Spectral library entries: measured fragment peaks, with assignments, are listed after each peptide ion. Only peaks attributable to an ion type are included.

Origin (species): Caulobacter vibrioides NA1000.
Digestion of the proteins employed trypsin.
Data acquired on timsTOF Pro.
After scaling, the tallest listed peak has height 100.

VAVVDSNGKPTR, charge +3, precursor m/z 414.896
759.41 (I=100) y7
874.44 (I=85) y8
856.42 (I=62) y8-H2O
558.33 (I=48) y5
973.51 (I=41) y9
437.72 (I=34) y8^2+
373.22 (I=34) y3
655.34 (I=26) y6-NH3
672.38 (I=26) y6
956.48 (I=25) y9-NH3
487.25 (I=24) y9^2+
536.80 (I=22) y10^2+
742.38 (I=20) b8
356.19 (I=15) y3-NH3
336.70 (I=9) y6^2+
302.14 (I=7) internal-VDS
259.10 (I=6) internal-SNG
241.09 (I=5) internal-SNG-H2O
Estimated probability: 99%

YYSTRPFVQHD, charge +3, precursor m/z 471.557
1086.53 (I=100) y9
1249.59 (I=56) y10
1068.51 (I=34) y9-H2O
271.10 (I=19) y2
500.25 (I=11) y8^2+
508.25 (I=10) internal-YSTR
299.13 (I=8) a2
616.29 (I=8) y10-H2O^2+
481.20 (I=6) y4-NH3
999.49 (I=6) y8
742.37 (I=5) y6
399.16 (I=4) y3
344.20 (I=4) internal-PFV
Estimated probability: 98%

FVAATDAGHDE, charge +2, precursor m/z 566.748
886.35 (I=100) y9
815.32 (I=34) y8
528.20 (I=34) y5
868.34 (I=14) y9-H2O
744.28 (I=13) y7
625.23 (I=11) y6-H2O
288.12 (I=10) internal-ATD
318.18 (I=9) b3
457.17 (I=6) y4
643.22 (I=5) y6
Estimated probability: 99%